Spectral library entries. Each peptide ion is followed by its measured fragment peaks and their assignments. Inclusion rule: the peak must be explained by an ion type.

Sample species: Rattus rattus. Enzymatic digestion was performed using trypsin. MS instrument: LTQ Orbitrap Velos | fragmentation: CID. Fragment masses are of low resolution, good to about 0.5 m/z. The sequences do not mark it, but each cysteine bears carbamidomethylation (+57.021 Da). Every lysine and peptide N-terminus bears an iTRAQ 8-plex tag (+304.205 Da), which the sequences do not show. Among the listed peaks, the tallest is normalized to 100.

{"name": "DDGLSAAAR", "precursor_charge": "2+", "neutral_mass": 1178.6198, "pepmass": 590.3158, "masses": [420.36, 421.41, 535.30, 536.34, 645.27, 646.29, 705.23, 760.26, 761.25, 774.23, 792.27, 934.18], "heights": [41, 6, 80, 15, 100, 28, 8, 45, 14, 8, 4, 8], "ion": ["b1", "b1 13C", "b2", "b2 13C", "y7", "y7 13C", "b4", "y8", "y8 13C", "b5-H2O", "b5", "b7"]}
Est. probability: 99%

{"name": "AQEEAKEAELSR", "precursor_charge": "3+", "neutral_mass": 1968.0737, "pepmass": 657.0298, "masses": [375.32, 376.35, 504.35, 575.38, 576.37, 604.60, 624.53, 633.42, 669.07, 686.40, 697.88, 704.43, 705.45, 733.62, 762.57, 763.53, 797.88, 854.72, 898.27], "heights": [64, 77, 74, 95, 24, 100, 20, 59, 31, 20, 42, 55, 22, 51, 72, 20, 61, 30, 27], "ion": ["y3", "b1", "y4 or b2", "y5", "y5 13C", "y8^2", "b6-H2O^2", "b3", "y9^2", "y6-H2O", "b7^2", "y6", "y6 13C", "y10^2 or b8^2", "b4", "b4 13C", "b9^2 or y11^2", "b10^2", "b11^2"]}
Est. probability: 99%